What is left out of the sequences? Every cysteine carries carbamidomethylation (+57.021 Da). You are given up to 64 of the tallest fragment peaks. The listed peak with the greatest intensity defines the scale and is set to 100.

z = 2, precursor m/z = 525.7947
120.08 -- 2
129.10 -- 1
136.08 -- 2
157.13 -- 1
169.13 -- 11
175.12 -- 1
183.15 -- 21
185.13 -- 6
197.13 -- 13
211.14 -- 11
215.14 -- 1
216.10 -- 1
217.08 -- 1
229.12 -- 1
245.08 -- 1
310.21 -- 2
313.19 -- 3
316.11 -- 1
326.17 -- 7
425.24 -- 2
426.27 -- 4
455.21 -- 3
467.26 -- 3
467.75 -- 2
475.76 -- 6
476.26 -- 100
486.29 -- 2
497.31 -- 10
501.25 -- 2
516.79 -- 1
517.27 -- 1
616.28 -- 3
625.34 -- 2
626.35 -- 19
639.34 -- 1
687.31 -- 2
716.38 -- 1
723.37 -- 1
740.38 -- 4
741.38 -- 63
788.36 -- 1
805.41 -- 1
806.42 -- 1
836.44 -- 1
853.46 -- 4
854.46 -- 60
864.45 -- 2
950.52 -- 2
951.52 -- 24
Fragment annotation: 185.13 = y1+ +R(+10.01), 313.19 = y2+ +Q, 426.27 = y3+ +L, 497.31 = y4+ +A, 626.35 = y5+ +E, 741.38 = y6+ +D, 854.46 = y7+ +L, 951.52 = y8+ +P, 476.26 = y8++, 197.13 = b2+ +VP, 310.21 = b3+ +L, 425.24 = b4+ +D, 723.37 = y6-H2O+, 467.26 = y8-H2O++, 467.75 = y8-NH3++, 169.13 = a2+, 516.79 = p-H2O++, 183.15 = int. PL-CO, 211.14 = int. PL, 217.08 = int. DE-CO, 229.12 = int. LD, 245.08 = int. DE, 316.11 = int. DEA, 326.17 = int. PLD, 455.21 = int. PLDE, 639.34 = int. PLDEAL
Proposed sequence: VPLDEALQR(+10.01)
Match confidence: 99%
Close rivals: none in contention
Modified residues: a heavy SILAC label on R9
Calculated mass: 1049.5745 Da
Error: +0.4 ppm
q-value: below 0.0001
Taxon: Homo sapiens
Neutral mass: 1049.575 Da
Order not fixed by the main ion series: none

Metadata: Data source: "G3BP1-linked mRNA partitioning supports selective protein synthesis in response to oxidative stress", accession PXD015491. The sample was obtained from Homo sapiens. Recorded for this sample: strain: PC-3; material: cells; extract: streptavidin pull-down of APEX-biotinylated proteins; silac mix: light empty-vector APEX control and heavy APEX-G3BP1. Cleaved with trypsin. The spectra come from Orbitrap Fusion Lumos, and fragmentation was by HCD.